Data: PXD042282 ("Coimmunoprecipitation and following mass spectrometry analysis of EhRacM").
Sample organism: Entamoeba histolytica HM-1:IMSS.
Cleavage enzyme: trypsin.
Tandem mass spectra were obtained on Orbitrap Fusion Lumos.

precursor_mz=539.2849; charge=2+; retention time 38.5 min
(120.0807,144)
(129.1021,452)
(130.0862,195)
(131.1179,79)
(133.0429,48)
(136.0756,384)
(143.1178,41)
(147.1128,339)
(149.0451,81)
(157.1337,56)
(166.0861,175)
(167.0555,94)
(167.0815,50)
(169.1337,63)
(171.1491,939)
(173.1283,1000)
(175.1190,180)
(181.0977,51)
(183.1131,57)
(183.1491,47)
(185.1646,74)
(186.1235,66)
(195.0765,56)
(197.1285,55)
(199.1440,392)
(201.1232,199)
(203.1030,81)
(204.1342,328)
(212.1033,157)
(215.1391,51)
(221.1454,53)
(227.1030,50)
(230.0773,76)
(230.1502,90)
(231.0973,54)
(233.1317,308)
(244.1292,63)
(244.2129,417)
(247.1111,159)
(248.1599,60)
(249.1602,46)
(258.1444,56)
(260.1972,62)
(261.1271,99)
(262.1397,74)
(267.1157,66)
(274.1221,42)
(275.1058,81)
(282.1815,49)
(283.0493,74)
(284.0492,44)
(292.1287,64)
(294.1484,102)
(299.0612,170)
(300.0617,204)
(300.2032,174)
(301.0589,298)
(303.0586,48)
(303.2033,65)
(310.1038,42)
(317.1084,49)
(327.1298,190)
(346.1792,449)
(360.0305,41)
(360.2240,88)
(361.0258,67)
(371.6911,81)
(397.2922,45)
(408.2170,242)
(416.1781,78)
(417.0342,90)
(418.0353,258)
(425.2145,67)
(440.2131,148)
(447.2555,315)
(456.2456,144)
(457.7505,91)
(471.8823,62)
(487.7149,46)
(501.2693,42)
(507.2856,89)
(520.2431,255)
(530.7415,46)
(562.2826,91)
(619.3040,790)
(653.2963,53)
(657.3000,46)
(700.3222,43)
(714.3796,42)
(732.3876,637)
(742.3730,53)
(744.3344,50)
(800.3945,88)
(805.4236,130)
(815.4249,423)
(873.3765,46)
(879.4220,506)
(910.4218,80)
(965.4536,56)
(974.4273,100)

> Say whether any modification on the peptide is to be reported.
Yes, the following: oxidation on M3.

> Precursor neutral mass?
1076.555 Da, obtained as 2 × (m/z − 1.00728).

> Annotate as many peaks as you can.
- 129.10: y1-H2O
- 130.09: y1-NH3
- 147.11: y1
- 171.15: a2
- 186.12: y2-H2O
- 199.14: b2
- 204.13: y2
- 244.13: internal SGV
- 282.18: b3-CH4SO
- 303.20: y3
- 317.11: internal GDSG
- 346.18: b3
- 360.22: y4
- 408.22: y9-CH4SO(2+)
- 440.21: y9(2+)
- 447.26: y5
- 507.29: precursor-CH4SO(2+)
- 562.28: y6
- 619.30: y7
- 714.38: y8-H2O
- 732.39: y8
- 815.42: y9-CH4SO
- 879.42: y9

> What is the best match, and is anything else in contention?
#1 VVM(ox)IGDSGVGK | 99%
Probable second peptide in the scan: SLPNDLTESHPEM(ox)K (3+), giving b2 201.12, y2 294.15, y4 520.24, y5 657.30, y6 744.33, y7 873.38, y8 974.43